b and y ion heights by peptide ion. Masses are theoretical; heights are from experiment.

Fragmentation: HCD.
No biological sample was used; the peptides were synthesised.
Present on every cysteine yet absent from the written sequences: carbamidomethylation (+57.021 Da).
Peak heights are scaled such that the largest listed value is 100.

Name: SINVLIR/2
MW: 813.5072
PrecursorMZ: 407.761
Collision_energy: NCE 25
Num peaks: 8
175.119 4 y(1)
201.123 17 b(2)
288.203 4 y(2)
315.166 7 b(3)
401.287 18 y(3)
414.235 2 b(4)
500.355 13 y(4)
614.398 100 y(5)

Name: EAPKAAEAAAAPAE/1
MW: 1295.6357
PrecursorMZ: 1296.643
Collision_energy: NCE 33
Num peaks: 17
201.087 7 b(2)
219.098 2 y(2)
298.140 5 b(3)
316.150 24 y(3)
387.187 6 y(4)
426.235 9 b(4)
497.272 68 b(5)
568.309 100 b(6)
600.299 1 y(7)
697.352 12 b(7)
768.389 14 b(8)
839.426 21 b(9)
910.463 32 b(10)
981.500 34 b(11)
1078.553 3 b(12)
1096.563 5 y(12)
1149.590 2 b(13)

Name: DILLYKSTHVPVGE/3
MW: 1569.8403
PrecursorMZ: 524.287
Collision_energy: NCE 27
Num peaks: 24
148.060 56 y(1)
205.082 62 y(2)
229.118 49 b(2)
304.150 2 y(3)
342.202 28 b(3)
401.203 43 y(4)
455.286 11 b(4)
477.256 2 y(9)++
500.271 4 y(5)
536.295 28 b(9)++
558.788 16 y(10)++
585.830 38 b(10)++
615.330 27 y(11)++
618.350 3 b(5)
634.356 19 b(11)++
637.330 2 y(6)
671.872 100 y(12)++
683.890 39 b(12)++
712.401 25 b(13)++
825.410 4 y(8)
953.505 2 y(9)
1071.583 3 b(9)
1116.568 2 y(10)
1170.652 12 b(10)

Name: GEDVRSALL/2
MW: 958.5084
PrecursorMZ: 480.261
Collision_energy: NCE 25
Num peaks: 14
132.102 57 y(1)
187.071 29 b(2)
245.186 22 y(2)
302.098 10 b(3)
358.172 12 b(7)++
401.167 1 b(4)
414.714 16 b(8)++
557.268 8 b(5)
559.356 13 y(5)
644.300 3 b(6)
658.425 12 y(6)
715.337 56 b(7)
773.452 57 y(7)
828.421 100 b(8)

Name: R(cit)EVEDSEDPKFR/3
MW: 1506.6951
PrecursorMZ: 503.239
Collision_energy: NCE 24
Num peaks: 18
274.171 74 y(4)++
287.135 3 b(2)
322.187 2 y(2)
331.685 4 y(5)++
386.203 1 b(3)
396.206 1 y(6)++
439.722 14 y(7)++
450.282 2 y(3)
497.235 31 y(8)++
547.335 12 y(4)
561.757 64 y(9)++
611.291 100 y(10)++
662.362 2 y(5)
667.299 4 b(11)++
675.812 18 y(11)++
878.437 1 y(7)
961.375 1 b(8)
993.464 2 y(8)

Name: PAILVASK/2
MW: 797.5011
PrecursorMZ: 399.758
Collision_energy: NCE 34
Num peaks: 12
147.113 30 y(1)
169.097 100 b(2)
234.145 50 y(2)
282.181 37 b(3)
305.182 63 y(3)
395.265 18 b(4)
404.250 42 y(4)
494.334 6 b(5)
517.334 36 y(5)
565.371 2 b(6)
630.419 37 y(6)
701.456 24 y(7)

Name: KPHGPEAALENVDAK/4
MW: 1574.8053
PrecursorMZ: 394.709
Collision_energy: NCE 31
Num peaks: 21
147.113 31 y(1)
216.626 2 y(4)++
218.150 66 y(2)
226.155 13 b(2)
323.669 12 b(6)++
333.177 48 y(3)
359.188 62 b(7)++
363.214 5 b(3)
394.711 100 y(7)++
420.235 5 b(4)
432.245 16 y(4)
451.248 18 b(9)++
515.769 8 b(10)++
530.269 2 y(10)++
546.288 28 y(5)
646.331 9 b(6)
675.331 6 y(6)
717.368 36 b(7)
788.405 56 b(8)
901.489 8 b(9)
1030.532 2 b(10)

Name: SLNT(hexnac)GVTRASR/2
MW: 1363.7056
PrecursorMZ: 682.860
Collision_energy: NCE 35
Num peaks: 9
175.119 100 y(1)
201.123 53 b(2)
262.151 12 y(2)
315.166 27 b(3)
333.188 48 y(3)
373.717 7 y(7)++
590.337 19 y(5)
746.427 12 y(7)
1190.601 9 b(10)

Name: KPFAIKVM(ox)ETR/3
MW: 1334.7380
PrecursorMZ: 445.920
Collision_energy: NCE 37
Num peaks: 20
175.119 31 y(1)
226.155 13 b(2)
276.167 100 y(2)
326.160 2 y(5)++
373.223 4 b(3)
390.208 46 y(6)++
405.209 24 y(3)
444.261 7 b(4)
446.750 19 y(7)++
482.268 20 y(8)++
552.245 37 y(4)
555.802 26 y(9)++
557.345 15 b(5)
604.329 7 y(10)++
651.313 56 y(5)
685.440 2 b(6)
779.408 46 y(6)
892.492 15 y(7)
963.529 17 y(8)
1110.598 4 y(9)

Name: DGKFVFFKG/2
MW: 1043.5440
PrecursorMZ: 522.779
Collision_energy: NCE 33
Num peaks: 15
173.056 4 b(2)
204.134 100 y(2)
301.151 23 b(3)
351.203 38 y(3)
436.755 16 y(7)++
448.219 56 b(4)
465.266 29 y(8)++
485.263 2 b(8)++
498.271 34 y(4)
547.287 35 b(5)
597.340 25 y(5)
694.356 39 b(6)
744.408 36 y(6)
841.424 19 b(7)
872.503 2 y(7)

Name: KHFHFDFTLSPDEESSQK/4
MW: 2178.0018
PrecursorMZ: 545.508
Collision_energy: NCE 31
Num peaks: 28
147.113 13 y(1)
266.161 5 b(2)
275.171 11 y(2)
354.171 2 b(8)+++
362.203 24 y(3)
406.696 9 b(6)++
413.230 5 b(3)
449.235 65 y(4)
460.204 100 y(8)++
480.230 19 b(7)++
503.720 6 y(9)++
530.754 63 b(8)++
550.288 9 b(4)
560.262 14 y(10)++
578.278 75 y(5)
587.296 50 b(9)++
630.812 51 b(10)++
697.357 4 b(5)
707.321 51 y(6)
736.852 9 b(12)++
801.373 4 b(13)++
812.384 8 b(6)
822.348 59 y(7)
919.400 37 y(8)
959.452 6 b(7)
1060.500 13 b(8)
1173.584 4 b(9)
1260.616 3 b(10)